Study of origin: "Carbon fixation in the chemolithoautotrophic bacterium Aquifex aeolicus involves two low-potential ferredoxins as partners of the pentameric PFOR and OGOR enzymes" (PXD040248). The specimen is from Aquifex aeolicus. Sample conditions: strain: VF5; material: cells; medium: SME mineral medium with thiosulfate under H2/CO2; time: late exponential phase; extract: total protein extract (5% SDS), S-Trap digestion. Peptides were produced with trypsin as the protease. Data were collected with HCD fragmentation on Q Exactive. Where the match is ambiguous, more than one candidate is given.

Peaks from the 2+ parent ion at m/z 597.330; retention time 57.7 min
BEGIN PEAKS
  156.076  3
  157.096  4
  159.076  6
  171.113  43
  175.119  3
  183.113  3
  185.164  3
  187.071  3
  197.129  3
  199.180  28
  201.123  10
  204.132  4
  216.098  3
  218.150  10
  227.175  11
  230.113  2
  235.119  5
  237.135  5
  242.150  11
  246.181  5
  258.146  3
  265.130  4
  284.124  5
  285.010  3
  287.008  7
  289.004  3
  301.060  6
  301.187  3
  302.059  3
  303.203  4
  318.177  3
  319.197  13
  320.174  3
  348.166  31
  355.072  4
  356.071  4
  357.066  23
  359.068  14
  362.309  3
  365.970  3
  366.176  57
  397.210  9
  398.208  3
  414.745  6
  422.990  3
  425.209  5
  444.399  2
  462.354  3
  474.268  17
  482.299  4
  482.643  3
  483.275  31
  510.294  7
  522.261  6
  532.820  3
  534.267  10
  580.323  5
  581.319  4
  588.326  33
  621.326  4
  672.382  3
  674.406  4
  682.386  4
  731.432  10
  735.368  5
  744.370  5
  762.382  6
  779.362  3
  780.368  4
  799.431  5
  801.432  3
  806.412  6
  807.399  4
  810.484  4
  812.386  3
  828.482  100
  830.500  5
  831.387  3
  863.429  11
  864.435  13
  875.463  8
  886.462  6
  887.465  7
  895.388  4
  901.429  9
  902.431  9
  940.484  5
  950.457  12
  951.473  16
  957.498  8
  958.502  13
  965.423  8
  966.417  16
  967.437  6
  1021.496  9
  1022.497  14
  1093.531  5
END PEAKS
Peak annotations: 218.150 y2; 319.197 y3; 674.406 y6; 731.432 y7; 828.482 y8; 414.745 y8++; 483.275 y9++; 366.176 b3; 762.382 b7; 875.463 b8; 301.187 y3-H2O; 474.268 y9-H2O++; 348.166 b3-H2O; 744.370 b7-H2O; 958.502 b9-H2O; 201.123 a2; 588.326 p-H2O++; 159.076 internal-GE-CO; 187.071 internal-GE; 199.180 internal-LI-CO; 227.175 internal-LI; 235.119 internal-HP; 237.135 internal-VH; 284.124 internal-PGE; 397.210 internal-PGEL; 510.294 internal-PGELI
Best candidate: EVHPGELITAK
Probability: 99%
Elemental formula: C53H88N14O17
Calculated mass: 1192.6452 Da
Intensity explained: 50%
Bonds covered: 7 of 10
Species: Aquifex aeolicus
Order not fixed by the main ion series: E1-V2, E6-L7, A10-K11
Apparently also in the isolation window: VAASGANVM[Oxidation]EVK, 2+, precursor 596.30. Ions: 171.113 b2; 242.150 b3; 246.181 y2; 522.261 y4; 621.326 y5; 735.368 y6; 806.412 y7; 863.429 y8; 950.457 y9; 1021.496 y10